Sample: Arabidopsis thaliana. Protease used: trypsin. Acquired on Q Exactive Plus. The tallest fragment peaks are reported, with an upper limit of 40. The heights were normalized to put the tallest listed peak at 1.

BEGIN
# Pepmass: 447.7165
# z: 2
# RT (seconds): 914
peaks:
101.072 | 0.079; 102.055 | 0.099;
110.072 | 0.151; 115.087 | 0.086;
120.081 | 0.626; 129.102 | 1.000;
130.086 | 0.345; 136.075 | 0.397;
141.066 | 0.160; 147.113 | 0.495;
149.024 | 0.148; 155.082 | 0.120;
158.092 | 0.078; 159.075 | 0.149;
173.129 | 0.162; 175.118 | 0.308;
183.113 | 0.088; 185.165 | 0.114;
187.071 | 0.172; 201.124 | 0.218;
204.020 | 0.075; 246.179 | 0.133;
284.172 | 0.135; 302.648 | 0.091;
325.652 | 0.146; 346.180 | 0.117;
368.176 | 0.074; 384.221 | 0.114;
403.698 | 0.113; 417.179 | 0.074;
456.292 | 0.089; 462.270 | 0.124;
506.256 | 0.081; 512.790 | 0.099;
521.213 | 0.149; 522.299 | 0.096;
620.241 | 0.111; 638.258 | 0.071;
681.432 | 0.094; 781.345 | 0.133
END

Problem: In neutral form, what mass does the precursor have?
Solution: M = (m/z − 1.00728) × 2 = 893.418 Da.

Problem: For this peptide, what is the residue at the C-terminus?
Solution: Arginine, R.

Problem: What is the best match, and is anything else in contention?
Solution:
  LSENEFR, probability 90%

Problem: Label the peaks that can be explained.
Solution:
* 175.118 = y1
* 781.345 = y6
* 201.124 = b2
* 158.092 = y1-17
* 183.113 = b2-18
* 173.129 = a2
* 102.055 = Imm-E
* 120.081 = Imm-F

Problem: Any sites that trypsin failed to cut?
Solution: Zero.

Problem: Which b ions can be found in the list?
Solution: b2.

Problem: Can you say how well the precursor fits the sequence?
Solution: m/z calculated: 447.7194. Resulting error: -6.5 ppm.